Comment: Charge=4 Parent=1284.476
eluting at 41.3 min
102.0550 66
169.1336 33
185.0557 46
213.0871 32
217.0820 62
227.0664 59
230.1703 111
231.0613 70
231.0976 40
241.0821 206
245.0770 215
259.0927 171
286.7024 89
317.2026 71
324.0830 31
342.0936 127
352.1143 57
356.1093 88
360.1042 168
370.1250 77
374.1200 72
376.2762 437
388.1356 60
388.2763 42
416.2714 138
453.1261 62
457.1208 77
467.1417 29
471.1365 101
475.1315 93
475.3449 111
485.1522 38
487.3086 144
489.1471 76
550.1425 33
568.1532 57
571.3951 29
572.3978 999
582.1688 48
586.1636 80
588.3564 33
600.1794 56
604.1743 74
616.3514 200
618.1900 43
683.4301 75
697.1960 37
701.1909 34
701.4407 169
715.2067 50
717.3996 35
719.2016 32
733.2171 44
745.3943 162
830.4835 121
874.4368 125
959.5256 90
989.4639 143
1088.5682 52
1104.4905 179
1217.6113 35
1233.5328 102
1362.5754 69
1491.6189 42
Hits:
- [TMT6plex]-SVAEEEDDEEEDEDDEDEDDEEEDDEDDDEEEEEEEPVK[TMT6plex]	99%
PTMs: a TMT 6/10/11-plex tag on the N-terminus and a TMT 6/10/11-plex tag on K39
Formula: C195[13C]8H294N42[15N]2O111
Matched intensity: 83%
Bond coverage: 19 of 38
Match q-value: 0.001
Neutral mass: 5133.875 Da
Order taken from the database: D12-E31
Marked peaks: 572.3978 = y3; 376.2762 = y1; 245.0770 = int. ED; 241.0821 = int. EE-H2O; 616.3514 = b4; 1104.4905 = b8; 259.0927 = int. EE; 701.4407 = y4; 360.1042 = int. EDD; 745.3943 = b5; 487.3086 = b3; 989.4639 = b7; 416.2714 = b2; 342.0936 = int. EDD-H2O; 874.4368 = b6; 830.4835 = y5; 475.3449 = y2; 230.1703 = cleaved tag; 1233.5328 = b9; 475.1315 = int. DEDD; 959.5256 = y6; 286.7024 = y3^2; 356.1093 = int. EED-H2O; 370.1250 = int. EEE-H2O; 489.1471 = int. EEDD; 683.4301 = y4-H2O; 374.1200 = int. EED; 317.2026 = b1; 231.0613 = int. DD; 1362.5754 = b10; 102.0550 = imm. E; 217.0820 = int. ED-CO; 388.1356 = int. EEE; 227.0664 = int. ED-H2O; 1088.5682 = y7; 1491.6189 = b11; 388.2763 = a2; 231.0976 = int. EE-CO; 717.3996 = a5; 1217.6113 = y8; 588.3564 = a4

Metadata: Sample: Mus musculus. The sample: strain: C57BL/6J; material: quadriceps muscle; extract: TiO2 phosphopeptide enrichment (acetyl-lysine flow-through); sex: male; mixed groups: young, aged, aged + Corylin, pooled reference. The digesting enzyme was trypsin. MS/MS acquired on Orbitrap Fusion Lumos.